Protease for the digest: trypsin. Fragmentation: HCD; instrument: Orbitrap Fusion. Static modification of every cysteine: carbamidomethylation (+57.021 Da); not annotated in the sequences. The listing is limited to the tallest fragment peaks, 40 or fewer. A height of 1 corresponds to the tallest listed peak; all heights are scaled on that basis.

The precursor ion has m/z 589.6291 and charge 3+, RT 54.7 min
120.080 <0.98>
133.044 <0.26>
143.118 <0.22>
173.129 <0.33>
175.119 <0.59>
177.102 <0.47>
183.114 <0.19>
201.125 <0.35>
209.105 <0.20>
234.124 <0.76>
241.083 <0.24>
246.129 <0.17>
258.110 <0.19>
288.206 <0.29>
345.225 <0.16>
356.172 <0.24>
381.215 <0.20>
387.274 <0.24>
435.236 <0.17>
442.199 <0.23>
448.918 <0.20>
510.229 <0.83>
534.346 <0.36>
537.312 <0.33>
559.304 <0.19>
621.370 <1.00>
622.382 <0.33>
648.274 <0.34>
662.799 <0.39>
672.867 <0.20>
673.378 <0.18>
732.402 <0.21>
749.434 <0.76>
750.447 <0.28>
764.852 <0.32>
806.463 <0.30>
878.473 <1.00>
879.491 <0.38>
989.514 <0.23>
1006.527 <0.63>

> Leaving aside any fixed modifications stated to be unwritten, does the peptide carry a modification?
No, none to report.

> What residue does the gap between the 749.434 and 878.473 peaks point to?
Taking the difference yields 129.039, in agreement with glutamate (E), residue mass 129.043.

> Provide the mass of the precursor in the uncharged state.
1765.865 Da, the result of (m/z minus 1.00728) times 3.

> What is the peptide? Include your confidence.
VTASECIQEQSFVIR (0.99)

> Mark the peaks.
621.37 y5 | 878.47 y7 | 120.08 Imm-F | 749.43 y6 | 1006.53 y8 | 175.12 y1 | 534.35 y4 | 201.13 b2 | 648.27 b6 | 173.13 a2 | 288.21 y2 | 133.04 Imm-C(cam) | 387.27 y3 | 989.51 y8-NH3 | 732.40 y6-NH3 | 258.11 int(QE) | 183.11 b2-H2O